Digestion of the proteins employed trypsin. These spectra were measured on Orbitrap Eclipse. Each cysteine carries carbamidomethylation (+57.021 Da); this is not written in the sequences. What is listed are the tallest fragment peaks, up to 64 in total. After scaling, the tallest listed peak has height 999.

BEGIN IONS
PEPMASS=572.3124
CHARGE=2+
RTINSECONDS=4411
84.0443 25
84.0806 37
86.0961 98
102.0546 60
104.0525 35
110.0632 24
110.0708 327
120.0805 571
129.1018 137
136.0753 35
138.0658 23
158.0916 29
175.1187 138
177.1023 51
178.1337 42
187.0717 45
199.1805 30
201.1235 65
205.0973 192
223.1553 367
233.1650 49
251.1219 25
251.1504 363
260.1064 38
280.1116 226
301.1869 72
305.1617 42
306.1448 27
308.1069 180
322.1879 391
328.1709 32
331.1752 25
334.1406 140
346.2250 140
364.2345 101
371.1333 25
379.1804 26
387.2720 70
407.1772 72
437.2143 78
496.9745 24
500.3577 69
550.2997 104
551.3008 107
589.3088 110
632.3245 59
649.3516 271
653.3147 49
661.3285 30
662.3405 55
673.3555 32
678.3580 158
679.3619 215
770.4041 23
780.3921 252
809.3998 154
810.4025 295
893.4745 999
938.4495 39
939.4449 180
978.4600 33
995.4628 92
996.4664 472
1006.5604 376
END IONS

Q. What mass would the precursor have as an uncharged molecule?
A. 1142.610 Da, the result of (m/z minus 1.00728) times 2.

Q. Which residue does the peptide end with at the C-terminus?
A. R (arginine).

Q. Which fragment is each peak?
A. 175.12: y(1) | 322.19: y(2) | 649.35: y(5) | 780.39: y(6) | 893.47: y(7) | 1006.56: y(8) | 251.15: b(2) | 364.23: b(3) | 158.09: y(1)-NH3 | 305.16: y(2)-NH3 | 632.32: y(5)-NH3 | 346.23: b(3)-H2O | 223.16: a(2) | 328.17: PMV internal | 86.10: immonium L/I | 104.05: immonium M | 110.07: immonium H | 120.08: immonium F

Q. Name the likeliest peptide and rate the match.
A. HLLMPMVFR
Match confidence: confident, 99%

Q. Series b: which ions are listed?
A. b2 and b3.